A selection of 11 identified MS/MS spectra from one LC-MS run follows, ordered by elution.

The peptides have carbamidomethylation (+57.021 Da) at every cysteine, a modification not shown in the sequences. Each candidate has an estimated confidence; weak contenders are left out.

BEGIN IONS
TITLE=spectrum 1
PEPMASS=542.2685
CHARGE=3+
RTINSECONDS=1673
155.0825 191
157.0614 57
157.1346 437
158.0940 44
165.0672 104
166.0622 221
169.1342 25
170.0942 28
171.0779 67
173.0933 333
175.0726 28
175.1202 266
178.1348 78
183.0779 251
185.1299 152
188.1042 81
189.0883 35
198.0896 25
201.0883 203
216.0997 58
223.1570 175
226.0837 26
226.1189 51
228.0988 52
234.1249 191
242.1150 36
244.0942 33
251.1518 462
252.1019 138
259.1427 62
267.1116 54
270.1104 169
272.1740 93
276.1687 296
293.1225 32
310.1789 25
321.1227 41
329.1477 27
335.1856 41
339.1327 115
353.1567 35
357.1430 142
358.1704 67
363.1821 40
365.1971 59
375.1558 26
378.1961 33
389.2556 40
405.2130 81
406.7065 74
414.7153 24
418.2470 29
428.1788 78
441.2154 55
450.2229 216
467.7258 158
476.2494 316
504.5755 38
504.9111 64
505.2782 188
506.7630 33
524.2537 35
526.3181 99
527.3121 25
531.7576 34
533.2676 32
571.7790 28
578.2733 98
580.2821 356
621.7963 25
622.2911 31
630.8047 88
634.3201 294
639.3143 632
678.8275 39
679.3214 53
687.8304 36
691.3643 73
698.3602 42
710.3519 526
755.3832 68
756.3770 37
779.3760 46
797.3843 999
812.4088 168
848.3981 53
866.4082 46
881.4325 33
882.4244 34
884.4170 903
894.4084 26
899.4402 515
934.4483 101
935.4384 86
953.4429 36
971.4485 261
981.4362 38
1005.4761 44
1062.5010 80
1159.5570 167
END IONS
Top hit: LHNTPGAHYESAATR
Confidence: secure
Chemical formula: C69H105N23O23 | Theoretical neutral mass: 1623.7754 Da | Mass error: +5.1 ppm | Explained intensity: 35% | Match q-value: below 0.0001 | Order not fixed by the main ion series: none
Assignments: y1 175.1202, y2 276.1687, y4 418.2470, y5 505.2782, y6 634.3201, y7 797.3843, y8 934.4483, y8^2 467.7258, y9 1005.4761, y10 1062.5010, y10^2 531.7576, y11 1159.5570, y11^2 580.2821, y12^2 630.8047, y13^2 687.8304, y14^3 504.5755, b2 251.1518, b3 365.1971, b7 691.3643, b8^2 414.7153, y1-NH3 158.0940, y2-NH3 259.1427, y7-H2O 779.3760, y11-NH3^2 571.7790, y12-H2O^2 621.7963, y12-NH3^2 622.2911, y13-H2O^2 678.8275, y13-NH3^2 679.3214, a2 223.1570, PGA internal 226.1189, HNT internal 353.1567, PGAH internal 363.1821, y14^3 M+1 504.9111

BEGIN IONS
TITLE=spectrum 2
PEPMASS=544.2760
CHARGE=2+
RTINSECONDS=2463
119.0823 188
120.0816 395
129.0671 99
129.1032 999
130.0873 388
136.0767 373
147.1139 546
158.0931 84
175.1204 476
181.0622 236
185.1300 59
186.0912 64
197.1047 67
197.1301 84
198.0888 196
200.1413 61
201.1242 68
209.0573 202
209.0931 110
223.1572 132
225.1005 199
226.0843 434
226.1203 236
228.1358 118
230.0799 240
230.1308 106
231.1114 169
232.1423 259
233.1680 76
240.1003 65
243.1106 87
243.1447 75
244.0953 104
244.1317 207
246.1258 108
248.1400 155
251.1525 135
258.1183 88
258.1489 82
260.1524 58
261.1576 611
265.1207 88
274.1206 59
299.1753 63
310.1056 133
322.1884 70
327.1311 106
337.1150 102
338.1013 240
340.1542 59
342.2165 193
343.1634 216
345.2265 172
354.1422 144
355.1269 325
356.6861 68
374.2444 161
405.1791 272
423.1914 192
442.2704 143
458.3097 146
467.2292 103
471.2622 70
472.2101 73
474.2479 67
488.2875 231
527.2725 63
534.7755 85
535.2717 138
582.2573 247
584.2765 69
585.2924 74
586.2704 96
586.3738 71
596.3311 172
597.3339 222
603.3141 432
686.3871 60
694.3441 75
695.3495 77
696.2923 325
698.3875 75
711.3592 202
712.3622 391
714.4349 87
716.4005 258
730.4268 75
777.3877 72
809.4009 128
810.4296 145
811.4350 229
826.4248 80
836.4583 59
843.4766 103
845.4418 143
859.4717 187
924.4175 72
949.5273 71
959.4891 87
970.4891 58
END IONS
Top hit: QNELDNLNK
Confidence: secure
Chemical formula: C44H74N14O18 | Theoretical neutral mass: 1086.5306 Da | Mass error: +6.3 ppm | Explained intensity: 38% | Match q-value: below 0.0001 | Order not fixed by the main ion series: none
Assignments: y1 147.1139, y2 261.1576, y3 374.2444, y4 488.2875, y5 603.3141, y6 716.4005, y7 845.4418, y8 959.4891, b2 243.1106, y1-H2O 129.1032, y1-NH3 130.0873, y2-H2O 243.1447, y2-NH3 244.1317, y4-NH3 471.2622, y6-H2O 698.3875, b2-H2O 225.1005, b2-NH3 226.0843, b3-H2O 354.1422, b3-NH3 355.1269, b4-H2O 467.2292, b5-H2O 582.2573, b8-NH3 924.4175, precursor-H2O^2 535.2717, LDN internal 343.1634, NELD internal 472.2101

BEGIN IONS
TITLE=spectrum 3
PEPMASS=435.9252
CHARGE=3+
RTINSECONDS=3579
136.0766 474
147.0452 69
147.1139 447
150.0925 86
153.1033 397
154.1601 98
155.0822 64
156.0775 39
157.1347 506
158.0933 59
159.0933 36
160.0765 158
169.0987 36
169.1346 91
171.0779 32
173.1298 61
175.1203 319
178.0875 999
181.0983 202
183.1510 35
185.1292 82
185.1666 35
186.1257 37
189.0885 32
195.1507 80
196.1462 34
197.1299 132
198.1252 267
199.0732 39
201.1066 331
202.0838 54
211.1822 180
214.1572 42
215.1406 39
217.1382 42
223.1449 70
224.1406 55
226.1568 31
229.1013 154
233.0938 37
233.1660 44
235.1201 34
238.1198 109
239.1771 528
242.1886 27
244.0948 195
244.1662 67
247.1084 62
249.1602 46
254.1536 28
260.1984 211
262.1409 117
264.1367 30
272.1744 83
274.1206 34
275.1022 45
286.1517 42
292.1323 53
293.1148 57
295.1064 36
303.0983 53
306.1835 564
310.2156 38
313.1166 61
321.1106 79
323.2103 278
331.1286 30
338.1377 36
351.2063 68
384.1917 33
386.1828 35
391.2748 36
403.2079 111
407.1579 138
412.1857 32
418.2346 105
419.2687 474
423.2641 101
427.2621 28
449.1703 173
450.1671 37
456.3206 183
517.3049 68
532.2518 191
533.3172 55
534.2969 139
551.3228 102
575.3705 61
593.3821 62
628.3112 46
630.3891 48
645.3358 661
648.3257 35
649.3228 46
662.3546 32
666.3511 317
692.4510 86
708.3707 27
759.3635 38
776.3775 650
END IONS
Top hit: AIESNVVHPVLK
Confidence: probable
Chemical formula: C59H100N16O17 | Theoretical neutral mass: 1304.7452 Da | Mass error: +6.5 ppm | Explained intensity: 12% | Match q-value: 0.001 | Order not fixed by the main ion series: A1-I2, E3-V6, P9-V10
Assignments: y1 147.1139, y2 260.1984, y4 456.3206, y5 593.3821, y6 692.4510, b2 185.1292, y2-H2O 242.1886, a2 157.1347

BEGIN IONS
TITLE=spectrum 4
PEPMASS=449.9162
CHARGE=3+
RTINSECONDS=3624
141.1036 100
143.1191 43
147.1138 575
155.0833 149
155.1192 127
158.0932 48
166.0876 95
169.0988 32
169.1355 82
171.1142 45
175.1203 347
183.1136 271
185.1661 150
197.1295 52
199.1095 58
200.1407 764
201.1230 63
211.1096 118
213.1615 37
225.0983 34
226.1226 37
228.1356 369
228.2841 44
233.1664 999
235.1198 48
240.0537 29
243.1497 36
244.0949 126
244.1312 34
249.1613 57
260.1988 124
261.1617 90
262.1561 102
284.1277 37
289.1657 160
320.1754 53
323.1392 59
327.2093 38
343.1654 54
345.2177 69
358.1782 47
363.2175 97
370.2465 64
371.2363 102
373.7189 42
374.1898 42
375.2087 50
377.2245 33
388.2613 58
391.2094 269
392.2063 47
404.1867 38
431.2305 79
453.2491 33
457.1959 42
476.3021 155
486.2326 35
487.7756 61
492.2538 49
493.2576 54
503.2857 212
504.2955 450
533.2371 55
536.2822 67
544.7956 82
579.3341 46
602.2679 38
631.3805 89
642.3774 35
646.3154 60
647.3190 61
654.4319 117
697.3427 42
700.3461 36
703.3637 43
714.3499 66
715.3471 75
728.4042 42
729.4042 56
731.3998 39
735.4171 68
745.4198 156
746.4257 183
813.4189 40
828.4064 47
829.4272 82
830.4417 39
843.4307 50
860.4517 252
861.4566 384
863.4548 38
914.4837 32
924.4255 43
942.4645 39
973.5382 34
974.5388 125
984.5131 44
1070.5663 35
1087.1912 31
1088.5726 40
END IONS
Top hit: FINLDNKDQIK
Confidence: secure
Chemical formula: C60H98N16O19 | Theoretical neutral mass: 1346.7194 Da | Mass error: +5.4 ppm | Explained intensity: 28% | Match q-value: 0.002 | Order not fixed by the main ion series: F1-I2
Assignments: y1 147.1138, y2 260.1988, y3 388.2613, y4 503.2857, y5 631.3805, y6 745.4198, y7 860.4517, y8 973.5382, b2 261.1617, b3 375.2087, y3-H2O 370.2465, y6-NH3 728.4042, y7-NH3 843.4307, b2-H2O 243.1497, b3-NH3 358.1782, a2 233.1664, NLD internal 343.1654, NKDQ internal 486.2326

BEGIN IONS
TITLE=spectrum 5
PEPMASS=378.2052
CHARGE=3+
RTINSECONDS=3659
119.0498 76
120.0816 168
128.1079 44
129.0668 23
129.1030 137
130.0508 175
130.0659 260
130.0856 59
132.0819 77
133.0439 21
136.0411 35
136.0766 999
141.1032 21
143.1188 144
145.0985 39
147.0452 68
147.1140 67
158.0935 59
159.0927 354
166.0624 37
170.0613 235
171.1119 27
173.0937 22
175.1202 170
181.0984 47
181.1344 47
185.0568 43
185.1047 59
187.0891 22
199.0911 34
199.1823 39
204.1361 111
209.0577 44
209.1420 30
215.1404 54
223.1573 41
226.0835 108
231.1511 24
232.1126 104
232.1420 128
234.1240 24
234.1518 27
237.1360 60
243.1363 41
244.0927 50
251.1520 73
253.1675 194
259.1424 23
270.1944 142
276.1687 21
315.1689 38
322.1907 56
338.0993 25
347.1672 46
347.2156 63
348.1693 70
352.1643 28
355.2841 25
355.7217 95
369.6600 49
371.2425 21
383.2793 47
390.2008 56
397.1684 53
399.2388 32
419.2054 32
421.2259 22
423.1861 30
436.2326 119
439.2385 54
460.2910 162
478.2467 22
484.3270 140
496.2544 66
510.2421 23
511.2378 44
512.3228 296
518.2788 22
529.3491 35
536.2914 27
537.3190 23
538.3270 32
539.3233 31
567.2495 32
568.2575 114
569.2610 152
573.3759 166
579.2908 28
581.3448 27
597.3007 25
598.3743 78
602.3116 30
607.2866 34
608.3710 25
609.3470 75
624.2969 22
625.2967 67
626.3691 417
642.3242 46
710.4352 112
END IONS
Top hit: YCVHLLATR
Confidence: probable
Chemical formula: C50H81N15O13S | Theoretical neutral mass: 1131.5859 Da | Mass error: +6.9 ppm | Explained intensity: 23% | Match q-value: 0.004 | Order not fixed by the main ion series: Y1-V3, L6-A7
Assignments: y1 175.1202, y2 276.1687, y4 460.2910, y5 573.3759, y6 710.4352, y6^2 355.7217, y1-NH3 158.0935, y2-NH3 259.1424, CVH internal 397.1684, C(cam) immonium 133.0439, Y immonium 136.0766

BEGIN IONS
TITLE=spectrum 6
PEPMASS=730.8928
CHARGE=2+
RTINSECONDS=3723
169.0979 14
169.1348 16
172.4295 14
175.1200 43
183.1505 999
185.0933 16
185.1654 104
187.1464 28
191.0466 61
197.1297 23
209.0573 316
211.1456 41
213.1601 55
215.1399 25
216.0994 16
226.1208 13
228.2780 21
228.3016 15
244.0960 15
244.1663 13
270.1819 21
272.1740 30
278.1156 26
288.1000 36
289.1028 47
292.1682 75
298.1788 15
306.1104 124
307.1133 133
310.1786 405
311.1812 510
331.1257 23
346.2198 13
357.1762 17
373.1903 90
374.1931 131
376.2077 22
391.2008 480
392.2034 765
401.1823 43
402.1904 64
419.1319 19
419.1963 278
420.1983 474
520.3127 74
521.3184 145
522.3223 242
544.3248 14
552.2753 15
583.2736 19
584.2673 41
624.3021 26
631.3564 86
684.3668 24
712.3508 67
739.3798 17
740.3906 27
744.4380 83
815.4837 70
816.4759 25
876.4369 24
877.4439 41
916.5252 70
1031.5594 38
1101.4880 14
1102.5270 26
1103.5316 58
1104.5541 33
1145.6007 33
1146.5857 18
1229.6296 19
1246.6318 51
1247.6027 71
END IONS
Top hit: LTTNDTALSQQLR
Confidence: probable
Chemical formula: C60H105N19O23 | Theoretical neutral mass: 1459.7631 Da | Mass error: +5.5 ppm | Explained intensity: 8% | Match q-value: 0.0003 | Order not fixed by the main ion series: L1-T2, Q10-L12
Assignments: y1 175.1200, y4 544.3248, y5 631.3564, y6 744.4380, y7 815.4837, y8 916.5252, y9 1031.5594, y10 1145.6007, y11 1246.6318, b2 215.1399, y11-NH3 1229.6296, b2-H2O 197.1297, b3-H2O 298.1788, a2 187.1464

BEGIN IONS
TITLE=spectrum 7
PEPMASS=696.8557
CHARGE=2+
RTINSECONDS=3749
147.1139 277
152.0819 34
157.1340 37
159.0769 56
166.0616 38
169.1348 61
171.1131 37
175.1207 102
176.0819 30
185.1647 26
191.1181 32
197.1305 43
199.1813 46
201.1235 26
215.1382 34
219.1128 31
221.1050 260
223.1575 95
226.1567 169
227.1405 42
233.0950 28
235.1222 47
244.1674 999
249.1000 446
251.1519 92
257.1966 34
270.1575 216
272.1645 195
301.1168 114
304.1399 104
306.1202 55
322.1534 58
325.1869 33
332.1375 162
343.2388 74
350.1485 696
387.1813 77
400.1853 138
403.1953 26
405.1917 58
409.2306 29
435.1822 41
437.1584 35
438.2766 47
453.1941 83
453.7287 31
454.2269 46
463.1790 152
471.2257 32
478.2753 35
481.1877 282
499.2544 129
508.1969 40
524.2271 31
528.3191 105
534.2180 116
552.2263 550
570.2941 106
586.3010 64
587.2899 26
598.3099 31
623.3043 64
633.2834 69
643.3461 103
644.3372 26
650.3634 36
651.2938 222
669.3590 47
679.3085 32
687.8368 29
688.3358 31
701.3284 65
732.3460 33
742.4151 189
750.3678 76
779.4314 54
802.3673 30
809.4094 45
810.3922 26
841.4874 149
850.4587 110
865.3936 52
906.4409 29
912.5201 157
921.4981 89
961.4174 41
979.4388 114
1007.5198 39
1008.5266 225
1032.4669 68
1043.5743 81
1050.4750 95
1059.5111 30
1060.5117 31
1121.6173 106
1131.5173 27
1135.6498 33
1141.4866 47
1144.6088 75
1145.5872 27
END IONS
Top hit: [-17.0265]-QHTMAVVDGGAVPK
Confidence: secure
Chemical formula: C60H97N17O19S | Theoretical neutral mass: 1391.6867 Da | Mass error: +7.3 ppm | Explained intensity: 64% | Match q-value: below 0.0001 | Order not fixed by the main ion series: Q1-H2
Assignments: y1 147.1139, y2 244.1674, y3 343.2388, y6 528.3191, y7 643.3461, y8 742.4151, y9 841.4874, y10 912.5201, y11 1043.5743, y12 1144.6088, b2 249.1000, b3 350.1485, b4 481.1877, b5 552.2263, b6 651.2938, b7 750.3678, b8 865.3936, b10 979.4388, b11 1050.4750, y2-H2O 226.1567, y2-NH3 227.1405, b3-H2O 332.1375, b4-H2O 463.1790, b5-H2O 534.2180, b6-H2O 633.2834, b9-NH3^2 453.1941, b10-H2O 961.4174, b11-H2O 1032.4669, a2 221.1050, a3 322.1534, a6 623.3043, precursor-NH3^2 688.3358, VP-CO internal 169.1348, AV internal 171.1131, VP internal 197.1305, TM internal 233.0950, DGGA internal 301.1168, GAVP internal 325.1869
Probably co-isolated: SAILSAAELQHPR (2+), giving b2 159.0769, y1 175.1207, b3 272.1645, y3 409.2306, y7 850.4587, y8 921.4981, y9 1008.5266, y10 1121.6173

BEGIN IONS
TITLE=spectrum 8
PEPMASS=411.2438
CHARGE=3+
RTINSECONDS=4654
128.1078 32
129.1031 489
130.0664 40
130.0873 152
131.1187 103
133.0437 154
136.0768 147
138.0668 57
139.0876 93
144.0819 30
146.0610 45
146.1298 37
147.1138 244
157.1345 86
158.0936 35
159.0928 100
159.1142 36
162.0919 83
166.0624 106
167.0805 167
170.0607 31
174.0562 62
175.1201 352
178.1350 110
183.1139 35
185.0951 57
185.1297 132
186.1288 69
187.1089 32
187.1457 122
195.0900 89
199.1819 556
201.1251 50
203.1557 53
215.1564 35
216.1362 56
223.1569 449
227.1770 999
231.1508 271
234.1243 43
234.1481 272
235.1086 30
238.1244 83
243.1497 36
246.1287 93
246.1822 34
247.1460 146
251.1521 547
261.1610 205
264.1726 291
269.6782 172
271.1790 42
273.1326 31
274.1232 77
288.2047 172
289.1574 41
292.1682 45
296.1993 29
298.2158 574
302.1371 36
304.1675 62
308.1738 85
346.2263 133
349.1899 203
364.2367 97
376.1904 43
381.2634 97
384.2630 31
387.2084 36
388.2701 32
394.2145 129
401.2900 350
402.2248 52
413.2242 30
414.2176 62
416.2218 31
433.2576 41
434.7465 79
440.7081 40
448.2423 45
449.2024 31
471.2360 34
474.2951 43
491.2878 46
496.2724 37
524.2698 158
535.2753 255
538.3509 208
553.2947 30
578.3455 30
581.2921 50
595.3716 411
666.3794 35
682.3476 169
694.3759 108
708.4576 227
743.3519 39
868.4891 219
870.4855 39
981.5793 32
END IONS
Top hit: HLLCLGHLLR
Confidence: secure
Chemical formula: C55H94N18O12S | Theoretical neutral mass: 1230.7019 Da | Mass error: +6.2 ppm | Explained intensity: 34% | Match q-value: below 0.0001 | Order not fixed by the main ion series: H1-L2
Assignments: y1 175.1201, y2 288.2047, y3 401.2900, y4 538.3509, y4^2 269.6782, y5 595.3716, y6 708.4576, y7 868.4891, y7^2 434.7465, y8 981.5793, y8^2 491.2878, b2 251.1521, b3 364.2367, b4 524.2698, b6 694.3759, b7^2 416.2218, y1-NH3 158.0936, y2-NH3 271.1790, y3-NH3 384.2630, y5-NH3 578.3455, b3-H2O 346.2263, a2 223.1569, a4 496.2724, a6 666.3794, LGH internal 308.1738, LLC internal 387.2084, C(cam) immonium 133.0437

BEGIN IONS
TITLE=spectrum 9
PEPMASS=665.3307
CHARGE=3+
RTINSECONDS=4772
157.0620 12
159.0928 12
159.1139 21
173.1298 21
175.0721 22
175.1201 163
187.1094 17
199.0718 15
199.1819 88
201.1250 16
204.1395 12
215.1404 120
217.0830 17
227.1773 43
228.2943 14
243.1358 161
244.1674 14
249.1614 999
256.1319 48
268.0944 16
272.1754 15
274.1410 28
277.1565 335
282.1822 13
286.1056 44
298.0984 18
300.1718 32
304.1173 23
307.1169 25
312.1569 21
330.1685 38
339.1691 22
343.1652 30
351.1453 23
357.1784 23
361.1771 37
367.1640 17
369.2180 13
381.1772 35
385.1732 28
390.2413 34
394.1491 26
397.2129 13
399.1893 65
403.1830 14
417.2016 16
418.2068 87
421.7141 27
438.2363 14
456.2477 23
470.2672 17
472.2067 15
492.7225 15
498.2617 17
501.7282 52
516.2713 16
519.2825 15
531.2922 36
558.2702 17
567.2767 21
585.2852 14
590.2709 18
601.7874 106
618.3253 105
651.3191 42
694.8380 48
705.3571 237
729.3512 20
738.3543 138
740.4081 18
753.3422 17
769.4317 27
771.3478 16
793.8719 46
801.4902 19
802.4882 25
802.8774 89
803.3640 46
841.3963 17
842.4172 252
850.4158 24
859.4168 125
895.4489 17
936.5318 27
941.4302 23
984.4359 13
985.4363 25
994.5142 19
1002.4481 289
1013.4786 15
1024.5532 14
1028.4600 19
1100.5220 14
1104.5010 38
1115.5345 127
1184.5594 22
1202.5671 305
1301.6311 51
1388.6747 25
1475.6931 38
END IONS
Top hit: YILESSVSLCHSSLGADR
Confidence: secure
Chemical formula: C84H136N24O30S | Theoretical neutral mass: 1992.9575 Da | Mass error: +6.4 ppm | Explained intensity: 83% | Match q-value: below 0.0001 | Order not fixed by the main ion series: Y1-I2, G15-D17
Assignments: y1 175.1201, y4 418.2068, y5 531.2922, y6 618.3253, y7 705.3571, y8 842.4172, y8^2 421.7141, y9 1002.4481, y9^2 501.7282, y10 1115.5345, y10^2 558.2702, y11 1202.5671, y11^2 601.7874, y12 1301.6311, y12^2 651.3191, y13 1388.6747, y13^2 694.8380, y14 1475.6931, y14^2 738.3543, y15^2 802.8774, y16^2 859.4168, b2 277.1565, b3 390.2413, b4 519.2825, y9-H2O 984.4359, y9-H2O^2 492.7225, y11-H2O 1184.5594, y14-H2O^2 729.3512, y15-H2O^2 793.8719, y16-H2O^2 850.4158, a2 249.1614, SS-H2O internal 157.0620, SV-CO internal 159.1139, SL-CO internal 173.1298, SS internal 175.0721, SV internal 187.1094, ES-H2O internal 199.0718, IL-CO internal 199.1819, SL internal 201.1250, LE-CO internal 215.1404, ES internal 217.0830, IL internal 227.1773, LE internal 243.1358, SSV-H2O internal 256.1319, SSV internal 274.1410, ESS-H2O internal 286.1056, CH internal 298.0984, ESS internal 304.1173, LES-H2O internal 312.1569, LES internal 330.1685, LGAD internal 357.1784, SSVS internal 361.1771, ESSV internal 403.1830, LESS internal 417.2016

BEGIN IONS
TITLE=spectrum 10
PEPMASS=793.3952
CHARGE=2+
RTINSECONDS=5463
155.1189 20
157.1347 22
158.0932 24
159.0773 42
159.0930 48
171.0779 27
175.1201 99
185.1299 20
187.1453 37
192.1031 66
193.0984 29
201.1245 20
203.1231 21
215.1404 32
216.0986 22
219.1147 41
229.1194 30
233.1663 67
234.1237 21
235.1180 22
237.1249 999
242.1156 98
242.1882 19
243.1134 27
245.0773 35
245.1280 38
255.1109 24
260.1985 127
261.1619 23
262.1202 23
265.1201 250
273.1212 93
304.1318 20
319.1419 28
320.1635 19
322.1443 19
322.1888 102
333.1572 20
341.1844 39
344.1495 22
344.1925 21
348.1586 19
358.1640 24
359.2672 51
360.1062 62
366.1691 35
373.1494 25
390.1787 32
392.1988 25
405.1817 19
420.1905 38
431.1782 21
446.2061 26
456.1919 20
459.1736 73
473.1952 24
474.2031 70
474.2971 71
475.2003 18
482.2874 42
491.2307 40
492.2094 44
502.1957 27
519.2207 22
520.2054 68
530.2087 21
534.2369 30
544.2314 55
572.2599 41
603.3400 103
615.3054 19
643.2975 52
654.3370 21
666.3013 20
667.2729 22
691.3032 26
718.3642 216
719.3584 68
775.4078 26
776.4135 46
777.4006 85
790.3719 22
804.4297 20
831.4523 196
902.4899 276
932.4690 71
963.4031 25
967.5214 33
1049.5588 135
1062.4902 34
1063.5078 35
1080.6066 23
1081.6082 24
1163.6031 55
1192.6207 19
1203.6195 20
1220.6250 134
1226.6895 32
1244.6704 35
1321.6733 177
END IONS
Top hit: TYTGNFAIDEDVIK
Confidence: secure
Chemical formula: C71H108N16O25 | Theoretical neutral mass: 1584.7672 Da | Mass error: +5.5 ppm | Explained intensity: 64% | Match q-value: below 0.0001 | Order not fixed by the main ion series: T1-Y2, I13-K14
Assignments: y2 260.1985, y3 359.2672, y4 474.2971, y5 603.3400, y6 718.3642, y7 831.4523, y8 902.4899, y9 1049.5588, y10 1163.6031, y11 1220.6250, y12 1321.6733, b2 265.1201, b3 366.1691, y2-H2O 242.1882, b3-H2O 348.1586, b4-H2O 405.1817, b5-H2O 519.2207, b5-NH3 520.2054, b6-NH3 667.2729, a2 237.1249, AI-CO internal 157.1347, TG internal 159.0773, AI internal 185.1299, ID-CO internal 201.1245, FA internal 219.1147, ID internal 229.1194, NF-CO internal 234.1237, DE internal 245.0773, TGN-H2O internal 255.1109, NF internal 262.1202, TGN internal 273.1212, YTG-H2O internal 304.1318, GNF internal 319.1419, YTG internal 322.1443, NFA internal 333.1572, EDV internal 344.1495, IDE internal 358.1640, DED internal 360.1062, GNFA internal 390.1787, TGNF internal 420.1905, DEDV internal 459.1736, IDED internal 473.1952

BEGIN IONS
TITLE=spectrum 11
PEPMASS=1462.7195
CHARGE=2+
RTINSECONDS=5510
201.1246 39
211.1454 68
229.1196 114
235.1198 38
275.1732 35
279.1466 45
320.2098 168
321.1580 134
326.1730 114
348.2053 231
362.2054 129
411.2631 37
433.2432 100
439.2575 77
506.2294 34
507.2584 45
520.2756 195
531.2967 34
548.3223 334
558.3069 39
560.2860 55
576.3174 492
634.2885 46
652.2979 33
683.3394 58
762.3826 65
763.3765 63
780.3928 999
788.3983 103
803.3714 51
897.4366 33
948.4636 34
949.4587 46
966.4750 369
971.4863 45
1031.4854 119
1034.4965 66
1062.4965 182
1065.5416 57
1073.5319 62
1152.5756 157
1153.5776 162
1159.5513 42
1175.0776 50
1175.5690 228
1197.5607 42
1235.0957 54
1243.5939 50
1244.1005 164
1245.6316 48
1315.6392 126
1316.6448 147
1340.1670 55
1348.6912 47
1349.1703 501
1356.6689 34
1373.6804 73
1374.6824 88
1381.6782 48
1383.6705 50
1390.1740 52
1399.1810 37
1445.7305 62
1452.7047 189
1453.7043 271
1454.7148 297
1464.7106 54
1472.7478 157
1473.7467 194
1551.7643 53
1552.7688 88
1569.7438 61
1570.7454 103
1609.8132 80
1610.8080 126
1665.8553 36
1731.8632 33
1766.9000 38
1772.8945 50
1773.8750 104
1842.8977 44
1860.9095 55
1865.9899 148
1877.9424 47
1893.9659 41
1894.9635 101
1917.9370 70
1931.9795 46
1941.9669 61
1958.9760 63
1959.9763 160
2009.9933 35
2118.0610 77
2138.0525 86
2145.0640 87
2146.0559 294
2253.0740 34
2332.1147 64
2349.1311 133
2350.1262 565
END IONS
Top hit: VEPLHPDQDQTLVHYSVWPYSASQK
Confidence: secure
Chemical formula: C133H194N34O41 | Theoretical neutral mass: 2923.4141 Da | Mass error: +3.5 ppm | Explained intensity: 59% | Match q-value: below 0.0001 | Order not fixed by the main ion series: V1-E2, P6-D7, Q8-D9, T11-L12, Q24-K25
Assignments: y2 275.1732, y3 362.2054, y4 433.2432, y5 520.2756, y6 683.3394, y7 780.3928, y8 966.4750, y9 1065.5416, y10 1152.5756, y11 1315.6392, y12 1452.7047, y13 1551.7643, y16 1893.9659, y20 2349.1311, y20^2 1175.0776, y21^2 1243.5939, b2 229.1196, b3 326.1730, b4 439.2575, b5 576.3174, b7 788.3983, b9 1031.4854, b10 1159.5513, b12 1373.6804, b13 1472.7478, b14 1609.8132, b17 1958.9760, b18 2145.0640, y7-H2O 762.3826, y8-H2O 948.4636, y20-NH3 2332.1147, y21-NH3^2 1235.0957, b5-H2O 558.3069, b23-H2O^2 1316.6448, a2 201.1246, a4 411.2631, a5 548.3223, PL internal 211.1454, HP internal 235.1198, PLH internal 348.2053, PYSAS internal 506.2294, PLHPD internal 560.2860, PYSASQ internal 634.2885, y10 M+1 1153.5776, b12 M+1 1374.6824, y12 M+1 1453.7043, y12 M+2 1454.7148, b13 M+1 1473.7467, y13 M+1 1552.7688, b14 M+1 1610.8080

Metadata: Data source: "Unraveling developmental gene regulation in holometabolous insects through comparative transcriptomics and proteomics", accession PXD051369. organism=Bombyx mori. Cryo-milled whole animals lysed in LDS/DTT, short NuPAGE gel run, in-gel trypsin digestion, C18 StageTips; 50 cm C18 nanoLC, Orbitrap Exploris 480, positive mode, top-20 DDA; MaxQuant LFQ. Experimental condition: material: whole animal; time: egg, freshly laid (white); stage: egg. Protein cleavage by trypsin. The fragmentation method was HCD, and the measurements were made on Orbitrap Exploris 480.